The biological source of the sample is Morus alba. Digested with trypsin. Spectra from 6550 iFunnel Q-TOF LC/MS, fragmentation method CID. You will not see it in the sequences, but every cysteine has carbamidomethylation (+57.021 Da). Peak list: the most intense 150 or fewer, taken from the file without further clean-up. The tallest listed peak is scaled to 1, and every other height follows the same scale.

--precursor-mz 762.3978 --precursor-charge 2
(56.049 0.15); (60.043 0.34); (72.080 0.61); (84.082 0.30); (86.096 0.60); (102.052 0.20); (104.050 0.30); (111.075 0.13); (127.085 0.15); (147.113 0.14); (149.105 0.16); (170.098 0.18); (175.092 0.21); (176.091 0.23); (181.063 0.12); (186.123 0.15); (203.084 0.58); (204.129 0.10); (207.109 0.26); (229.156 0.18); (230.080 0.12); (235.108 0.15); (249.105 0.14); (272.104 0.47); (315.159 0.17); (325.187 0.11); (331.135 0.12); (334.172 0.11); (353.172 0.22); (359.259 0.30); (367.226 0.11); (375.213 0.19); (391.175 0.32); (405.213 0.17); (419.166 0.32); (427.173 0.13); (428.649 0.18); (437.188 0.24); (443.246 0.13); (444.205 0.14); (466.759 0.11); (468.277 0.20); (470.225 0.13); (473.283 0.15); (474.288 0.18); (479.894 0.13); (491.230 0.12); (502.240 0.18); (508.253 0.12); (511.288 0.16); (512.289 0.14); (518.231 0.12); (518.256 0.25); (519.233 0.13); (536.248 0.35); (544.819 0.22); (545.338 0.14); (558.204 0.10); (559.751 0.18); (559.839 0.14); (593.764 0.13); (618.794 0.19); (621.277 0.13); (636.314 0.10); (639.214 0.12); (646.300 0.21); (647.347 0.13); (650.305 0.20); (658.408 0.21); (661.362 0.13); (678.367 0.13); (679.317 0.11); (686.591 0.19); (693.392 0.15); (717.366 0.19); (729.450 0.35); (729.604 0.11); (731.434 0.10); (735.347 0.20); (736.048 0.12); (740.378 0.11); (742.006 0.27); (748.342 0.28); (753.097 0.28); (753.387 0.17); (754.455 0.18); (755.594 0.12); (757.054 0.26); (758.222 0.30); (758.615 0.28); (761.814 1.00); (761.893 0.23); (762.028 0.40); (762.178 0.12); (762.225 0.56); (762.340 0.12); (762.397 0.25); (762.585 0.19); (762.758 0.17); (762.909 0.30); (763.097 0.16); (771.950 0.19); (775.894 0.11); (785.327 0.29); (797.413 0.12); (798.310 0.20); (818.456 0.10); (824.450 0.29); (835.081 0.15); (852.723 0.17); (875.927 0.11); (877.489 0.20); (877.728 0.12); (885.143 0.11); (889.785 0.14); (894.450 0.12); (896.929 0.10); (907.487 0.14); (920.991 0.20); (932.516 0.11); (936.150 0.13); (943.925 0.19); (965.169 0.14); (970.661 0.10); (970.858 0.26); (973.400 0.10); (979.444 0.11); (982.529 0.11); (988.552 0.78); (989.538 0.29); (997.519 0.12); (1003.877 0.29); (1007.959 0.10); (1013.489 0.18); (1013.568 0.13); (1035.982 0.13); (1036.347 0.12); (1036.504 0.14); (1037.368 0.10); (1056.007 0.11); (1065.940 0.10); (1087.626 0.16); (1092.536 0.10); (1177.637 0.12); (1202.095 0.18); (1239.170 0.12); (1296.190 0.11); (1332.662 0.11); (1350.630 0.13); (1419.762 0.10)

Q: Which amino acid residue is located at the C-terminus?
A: K (lysine).

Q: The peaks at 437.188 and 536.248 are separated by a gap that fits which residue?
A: The gap equals 99.060 and corresponds to valine (V), which has a residue mass of 99.068.

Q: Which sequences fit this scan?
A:
1. MASFVGAMAIADLVK - 99%

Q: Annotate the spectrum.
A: imm(S) at 60.043 | imm(V) at 72.080 | imm(K-NH3) at 84.082 | imm(L/I) at 86.096 | imm(M) at 104.050 | y1+ at 147.113 | a2+ at 175.092 | b2+ at 203.084 | y2-NH3+ at 229.156 | b3-H2O+ at 272.104 | y3+ at 359.259 | internal ASFV at 405.213 | b4-H2O+ at 419.166 | b4+ at 437.188 | y4+ at 474.288 | b5+ at 536.248 | y5+ at 545.338 | b7-H2O+ at 646.300 | y6+ at 658.408 | y13++ at 661.362 | y7+ at 729.450 | p-H2O++ at 753.387 | p++ at 762.397 | y10+ at 988.552 | y11+ at 1087.626

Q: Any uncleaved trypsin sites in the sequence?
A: Count: 0.

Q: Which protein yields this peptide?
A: CCT-beta (L484_011662, W9S424, Morus notabilis), residues 68 to 82.